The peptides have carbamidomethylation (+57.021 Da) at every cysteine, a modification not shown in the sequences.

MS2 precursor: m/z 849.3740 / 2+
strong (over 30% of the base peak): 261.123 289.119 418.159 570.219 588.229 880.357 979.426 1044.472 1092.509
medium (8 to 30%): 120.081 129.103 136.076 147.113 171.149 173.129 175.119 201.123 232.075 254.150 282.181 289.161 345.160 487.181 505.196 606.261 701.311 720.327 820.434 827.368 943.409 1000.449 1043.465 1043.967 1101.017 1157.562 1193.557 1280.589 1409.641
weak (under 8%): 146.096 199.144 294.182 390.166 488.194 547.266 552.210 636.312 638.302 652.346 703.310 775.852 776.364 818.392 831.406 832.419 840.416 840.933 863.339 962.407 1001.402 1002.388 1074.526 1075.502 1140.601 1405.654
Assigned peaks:
175.119: y1
289.161: y3
720.327: y7
880.357: y8
979.426: y9
1092.509: y10
1193.557: y11
1280.589: y12
1409.641: y13
289.119: b2
418.159: b3
505.196: b4
818.392: b7
863.339: y8-NH3
962.407: y9-NH3
487.181: b4-H2O
588.229: b5-H2O
701.311: b6-H2O
146.096: a1
261.123: a2
390.166: a3
120.081: imm. F
Assignment: [+26.0157]-FDESTIVCNTSEGGR
Confidence: probable, 85%
Alternative assignments: anything else (outside chance, 15%)
Monoisotopic mass: 1696.7363 Da
Matched intensity: 60%
From protein: Galectin-2 (Lgals2, Q9CQW5)
Measured neutral mass: 1696.733 Da
Stretches of unproven order: F1-D2, N9-E12

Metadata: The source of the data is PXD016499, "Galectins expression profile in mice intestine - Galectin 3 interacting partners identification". The sample was taken from Mus musculus. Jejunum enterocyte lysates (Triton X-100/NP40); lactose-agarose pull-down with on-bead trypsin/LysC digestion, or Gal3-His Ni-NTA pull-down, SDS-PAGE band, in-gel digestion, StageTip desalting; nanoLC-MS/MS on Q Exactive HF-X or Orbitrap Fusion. The sample: strain: C57BL/6; material: jejunum enterocytes. Proteolysis: trypsin. For these spectra the fragmentation method was HCD.